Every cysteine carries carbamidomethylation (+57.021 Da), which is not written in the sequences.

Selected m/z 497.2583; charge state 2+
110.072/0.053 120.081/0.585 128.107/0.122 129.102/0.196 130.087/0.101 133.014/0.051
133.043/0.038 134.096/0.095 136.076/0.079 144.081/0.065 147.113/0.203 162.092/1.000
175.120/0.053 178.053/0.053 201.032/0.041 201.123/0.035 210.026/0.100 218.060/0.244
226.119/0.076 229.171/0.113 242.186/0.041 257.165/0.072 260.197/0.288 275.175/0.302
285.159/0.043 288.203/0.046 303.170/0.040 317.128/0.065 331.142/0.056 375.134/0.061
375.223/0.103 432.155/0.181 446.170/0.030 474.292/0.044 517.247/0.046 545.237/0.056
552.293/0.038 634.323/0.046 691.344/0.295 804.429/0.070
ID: (ac)-FLGCVDIK
P(correct): 99%
Close rivals: none found
Formula: C45H72N10O13S
Mass error: +2.0 ppm
Matched intensity: 77%
Bond coverage: 7 of 7
From protein: 26S proteasome non-ATPase regulatory subunit 13 (PSMD13, Q9UNM6)
Neutral mass: 992.502 Da
Annotation: immonium F = 120.08; y1-H2O = 129.10; y1-NH3 = 130.09; immonium C(cam) = 133.04; y1 = 147.11; a1 = 162.09; int GC = 218.06; y2-H2O = 242.19; y2 = 260.20; a2 = 275.18; b2-H2O = 285.16; b2 = 303.17; int GCV = 317.13; int LGC = 331.14; int CVD = 375.13; y3 = 375.22; int GCVD = 432.16; y4 = 474.29; y5 = 634.32; y6 = 691.34; y7 = 804.43

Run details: Sampled organism(s): Homo sapiens. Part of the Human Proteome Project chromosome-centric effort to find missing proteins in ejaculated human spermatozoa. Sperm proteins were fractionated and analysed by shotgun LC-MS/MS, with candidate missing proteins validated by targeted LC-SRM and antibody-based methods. The sample: material: ejaculated spermatozoa. Digestion enzyme: trypsin. Fragmentation type: HCD.